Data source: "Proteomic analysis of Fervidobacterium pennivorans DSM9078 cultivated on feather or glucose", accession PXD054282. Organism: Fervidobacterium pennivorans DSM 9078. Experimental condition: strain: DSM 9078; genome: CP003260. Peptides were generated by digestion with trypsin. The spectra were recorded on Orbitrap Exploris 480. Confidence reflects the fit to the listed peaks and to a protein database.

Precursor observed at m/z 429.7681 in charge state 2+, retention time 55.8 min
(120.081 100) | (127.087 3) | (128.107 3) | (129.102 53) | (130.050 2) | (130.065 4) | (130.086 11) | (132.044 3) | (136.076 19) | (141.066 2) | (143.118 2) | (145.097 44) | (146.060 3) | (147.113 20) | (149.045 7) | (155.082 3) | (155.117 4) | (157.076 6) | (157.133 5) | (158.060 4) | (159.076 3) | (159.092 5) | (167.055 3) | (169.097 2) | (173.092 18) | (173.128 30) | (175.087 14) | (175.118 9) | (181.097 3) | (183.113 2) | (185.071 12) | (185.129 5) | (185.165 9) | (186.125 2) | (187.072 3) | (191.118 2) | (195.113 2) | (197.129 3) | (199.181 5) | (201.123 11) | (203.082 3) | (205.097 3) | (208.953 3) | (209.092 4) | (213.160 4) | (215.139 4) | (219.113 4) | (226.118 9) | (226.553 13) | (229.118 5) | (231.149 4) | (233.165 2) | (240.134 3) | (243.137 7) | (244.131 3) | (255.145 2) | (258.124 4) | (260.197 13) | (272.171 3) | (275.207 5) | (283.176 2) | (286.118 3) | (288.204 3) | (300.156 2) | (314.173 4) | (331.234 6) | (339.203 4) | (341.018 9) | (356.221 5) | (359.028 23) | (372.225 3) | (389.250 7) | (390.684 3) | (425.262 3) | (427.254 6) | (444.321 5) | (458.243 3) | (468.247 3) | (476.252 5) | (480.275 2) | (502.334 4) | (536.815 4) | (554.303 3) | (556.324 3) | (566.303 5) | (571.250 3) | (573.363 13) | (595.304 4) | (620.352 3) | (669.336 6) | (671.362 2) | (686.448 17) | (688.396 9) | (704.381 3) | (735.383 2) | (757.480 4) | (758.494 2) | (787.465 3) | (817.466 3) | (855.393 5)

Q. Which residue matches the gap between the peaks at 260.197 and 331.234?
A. A residue mass of 71.037, that of alanine (A), matches the observed gap of 71.037.

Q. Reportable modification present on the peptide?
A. No, none to report.

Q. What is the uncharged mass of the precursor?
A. The expression (m/z − 1.00728) × 2 evaluates to 857.522 Da.

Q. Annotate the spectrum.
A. y1 (147.113) | y2 (260.197) | y3 (331.234) | y4 (444.321) | y5 (573.363) | y6 (686.448) | y7 (757.480) | b2 (173.092) | y1-H2O (129.102) | y1-NH3 (130.086) | b2-H2O (155.082) | a2 (145.097) | ALE internal (314.173) | ALEL internal (427.254)

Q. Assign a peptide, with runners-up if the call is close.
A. TALELALK
Confidence in the match: confident, 99%

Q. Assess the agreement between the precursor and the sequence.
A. The m/z calculates to 429.7684, so the error is -0.7 ppm.

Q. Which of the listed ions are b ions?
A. b2.

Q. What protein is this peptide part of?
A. DUF3352 domain-containing protein (Ferpe_0476, H9UAS2), residues 187 to 194.